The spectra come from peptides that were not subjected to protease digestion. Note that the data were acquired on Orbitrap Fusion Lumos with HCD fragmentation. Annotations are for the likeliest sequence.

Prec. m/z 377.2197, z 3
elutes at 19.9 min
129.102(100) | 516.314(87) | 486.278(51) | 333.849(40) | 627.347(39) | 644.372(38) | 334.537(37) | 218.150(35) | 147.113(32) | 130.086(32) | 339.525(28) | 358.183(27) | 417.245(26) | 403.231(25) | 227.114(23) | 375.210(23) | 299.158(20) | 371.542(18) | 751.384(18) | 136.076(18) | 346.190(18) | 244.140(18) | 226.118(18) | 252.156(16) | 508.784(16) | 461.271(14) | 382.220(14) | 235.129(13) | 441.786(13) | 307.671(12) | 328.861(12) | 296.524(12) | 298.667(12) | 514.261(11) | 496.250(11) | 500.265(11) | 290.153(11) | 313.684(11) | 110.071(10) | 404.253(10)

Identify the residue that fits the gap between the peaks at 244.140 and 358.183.
Observed 114.043, residue mass 114.043, matched to asparagine (N).

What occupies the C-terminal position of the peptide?
Residue: leucine or isoleucine (L/I).

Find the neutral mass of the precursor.
The m/z less the proton mass (1.00728), all multiplied by 3, is 1128.637 Da.

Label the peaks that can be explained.
mz,ion
417.25,y(3) +REL
516.31,y(4) +V
644.37,y(5) +Q
244.14,b(2) +SR
358.18,b(3) +N
486.28,b(4) +K
307.67,b(5) 2+ +Q
627.35,y(5)-NH3
313.68,y(5)-H2O 2+
227.11,b(2)-NH3
235.13,b(4)-NH3 2+
298.67,b(5)-H2O 2+
299.16,b(5)-NH3 2+
371.54,parent-NH3 3+

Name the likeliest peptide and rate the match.
SRNKQVREL - confident